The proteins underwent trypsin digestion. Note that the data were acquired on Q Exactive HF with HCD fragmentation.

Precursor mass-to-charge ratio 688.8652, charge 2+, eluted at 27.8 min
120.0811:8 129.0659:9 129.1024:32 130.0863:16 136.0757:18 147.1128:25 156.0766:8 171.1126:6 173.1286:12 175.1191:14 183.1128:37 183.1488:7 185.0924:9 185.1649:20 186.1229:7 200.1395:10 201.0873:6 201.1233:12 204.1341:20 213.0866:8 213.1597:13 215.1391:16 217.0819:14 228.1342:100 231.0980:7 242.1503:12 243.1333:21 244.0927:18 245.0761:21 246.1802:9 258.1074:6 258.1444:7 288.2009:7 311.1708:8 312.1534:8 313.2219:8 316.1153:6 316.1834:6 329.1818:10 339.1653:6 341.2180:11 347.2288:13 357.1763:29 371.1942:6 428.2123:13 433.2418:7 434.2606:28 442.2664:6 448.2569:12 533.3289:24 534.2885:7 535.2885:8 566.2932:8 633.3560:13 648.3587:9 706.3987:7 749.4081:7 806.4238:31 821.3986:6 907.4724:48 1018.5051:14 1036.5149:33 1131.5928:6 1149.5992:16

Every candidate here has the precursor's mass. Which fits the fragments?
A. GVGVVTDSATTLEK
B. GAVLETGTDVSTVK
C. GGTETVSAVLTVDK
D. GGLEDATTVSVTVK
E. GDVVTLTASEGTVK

Answer: B
In terms of matched b and y ions, the counts are 2 for A, 14 for B, 1 for C, 7 for D and 4 for E.

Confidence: 99%
Marked peaks: b2 = 129.0659, y1-H2O = 129.1024, y1-NH3 = 130.0863, y1 = 147.1128, int. AV = 171.1126, int. TV-CO = 173.1286, int. TV-H2O = 183.1128, int. VL-CO = 185.1649, a3 = 200.1395, int. TV = 201.1233, int. ET-H2O = 213.0866, int. VL = 213.1597, int. LE-CO = 215.1391, int. TD = 217.0819, b3 = 228.1342, int. ET = 231.0980, int. LE = 243.1333, y2 = 246.1802, a4 = 313.2219, b4 = 341.2180, y3 = 347.2288, y4 = 434.2606, y5 = 533.3289, y11-H2O 2+ = 566.2932, y6 = 648.3587, y7 = 749.4081, y8 = 806.4238, y9 = 907.4724, y10-H2O = 1018.5051, y10 = 1036.5149, y11-H2O = 1131.5928, y11 = 1149.5992